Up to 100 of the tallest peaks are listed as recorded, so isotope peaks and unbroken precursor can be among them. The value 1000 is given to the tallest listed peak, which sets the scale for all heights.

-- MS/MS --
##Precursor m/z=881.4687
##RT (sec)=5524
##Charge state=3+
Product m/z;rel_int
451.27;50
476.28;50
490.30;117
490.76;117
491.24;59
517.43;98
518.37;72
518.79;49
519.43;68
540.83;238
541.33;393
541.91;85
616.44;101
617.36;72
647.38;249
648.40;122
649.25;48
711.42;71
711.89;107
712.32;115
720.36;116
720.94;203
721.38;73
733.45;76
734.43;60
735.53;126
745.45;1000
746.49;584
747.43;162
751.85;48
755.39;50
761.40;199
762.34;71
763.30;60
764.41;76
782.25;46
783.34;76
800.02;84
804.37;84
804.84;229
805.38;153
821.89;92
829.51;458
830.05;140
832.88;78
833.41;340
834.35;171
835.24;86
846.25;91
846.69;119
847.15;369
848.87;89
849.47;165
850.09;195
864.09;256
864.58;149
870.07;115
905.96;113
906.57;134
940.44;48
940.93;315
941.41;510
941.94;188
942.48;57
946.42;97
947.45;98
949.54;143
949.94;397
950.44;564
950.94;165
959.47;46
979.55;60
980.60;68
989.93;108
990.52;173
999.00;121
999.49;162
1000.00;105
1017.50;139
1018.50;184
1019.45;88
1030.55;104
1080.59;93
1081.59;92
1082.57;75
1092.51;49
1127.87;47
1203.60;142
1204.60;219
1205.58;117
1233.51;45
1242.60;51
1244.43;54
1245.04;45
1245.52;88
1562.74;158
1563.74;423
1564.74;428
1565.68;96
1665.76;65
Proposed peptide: (+304.21)-LVVEPHTPFDSVALADWAQSR (confidence 0.99)
Modifications: a TMTpro tag on the N-terminus; Calculated mass: 2641.3825 Da; Mass error: +0.7 ppm; Backbone bonds with an ion: 12 of 20; From protein: Glycosyl hydrolase family 98 putative carbohydrate-binding module domain-containing protein (KY5_3853, A0A291QAY6); Location: 638-658
Fragment assignments: b4 745.45; b4 iso1 746.49; b15 2+ 941.41; y17 2+ 949.94; y7 833.41; y5 647.38; b7 2+ 540.83; y7 iso1 834.35; y9-H2O 999.49; y14 1562.74; y11 1203.60; y9 1017.50; y5 iso1 648.40; b16 2+ 999.00; b6 2+ 490.30; b10 2+ 720.36; b14 2+ 905.96; b3 616.44; b2 517.43; y8 946.42; b7 1080.59; b13 2+ 848.87; y13 2+ 733.45; b10-H2O 2+ 711.42; b6 979.55

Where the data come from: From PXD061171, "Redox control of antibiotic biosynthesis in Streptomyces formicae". Sample source (organism): Streptomyces formicae. Recorded for this sample: material: whole-cell biomass; medium: SFM agar; time: 5 days growth. Protease for the digest: trypsin. Fragmentation was carried out by CID, with Orbitrap Eclipse as the instrument. Fragment m/z values are accurate only to about 0.5.